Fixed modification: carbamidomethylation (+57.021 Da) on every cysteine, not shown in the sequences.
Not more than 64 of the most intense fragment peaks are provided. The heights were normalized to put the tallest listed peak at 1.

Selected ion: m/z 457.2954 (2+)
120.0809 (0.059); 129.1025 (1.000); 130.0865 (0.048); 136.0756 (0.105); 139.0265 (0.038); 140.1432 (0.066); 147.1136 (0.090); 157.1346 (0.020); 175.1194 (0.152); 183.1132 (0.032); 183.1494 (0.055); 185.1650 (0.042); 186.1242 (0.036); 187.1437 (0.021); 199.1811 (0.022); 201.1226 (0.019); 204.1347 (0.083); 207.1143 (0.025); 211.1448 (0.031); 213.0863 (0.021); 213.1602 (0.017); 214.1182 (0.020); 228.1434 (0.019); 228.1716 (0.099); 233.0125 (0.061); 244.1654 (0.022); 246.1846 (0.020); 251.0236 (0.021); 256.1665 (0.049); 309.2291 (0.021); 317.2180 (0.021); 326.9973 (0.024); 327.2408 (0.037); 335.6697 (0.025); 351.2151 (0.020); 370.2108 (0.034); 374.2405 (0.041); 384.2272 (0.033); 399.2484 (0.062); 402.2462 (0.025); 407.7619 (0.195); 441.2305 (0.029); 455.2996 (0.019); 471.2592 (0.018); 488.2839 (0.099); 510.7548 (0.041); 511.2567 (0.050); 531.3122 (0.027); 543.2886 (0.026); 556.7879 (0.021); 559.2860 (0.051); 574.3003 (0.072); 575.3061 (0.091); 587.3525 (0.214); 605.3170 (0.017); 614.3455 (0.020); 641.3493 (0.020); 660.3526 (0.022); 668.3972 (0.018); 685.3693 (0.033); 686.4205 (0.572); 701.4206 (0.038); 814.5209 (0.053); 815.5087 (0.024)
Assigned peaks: 147.1136 -> y1, 204.1347 -> y2, 317.2180 -> y3, 374.2405 -> y4, 488.2839 -> y5, 587.3525 -> y6, 686.4205 -> y7, 814.5209 -> y8, 407.7619 -> y8++, 228.1716 -> b2, 327.2408 -> b3, 129.1025 -> y1-H2O, 130.0865 -> y1-NH3, 186.1242 -> y2-H2O, 471.2592 -> y5-NH3, 399.2484 -> y8-NH3++, 211.1448 -> b2-NH3, 309.2291 -> b3-H2O, 370.2108 -> internal VVNG, 384.2272 -> internal VNGL
Top hit: VKVVNGLGK
How sure: almost certain, 99%
Mods: none | Molecular formula: C41H76N12O11 | Mass error: +0.7 ppm | Matched intensity: 63% | Bond coverage: 8 of 8

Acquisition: The peptides come from proteins digested with trypsin. Data were collected with HCD fragmentation on LTQ Orbitrap Elite.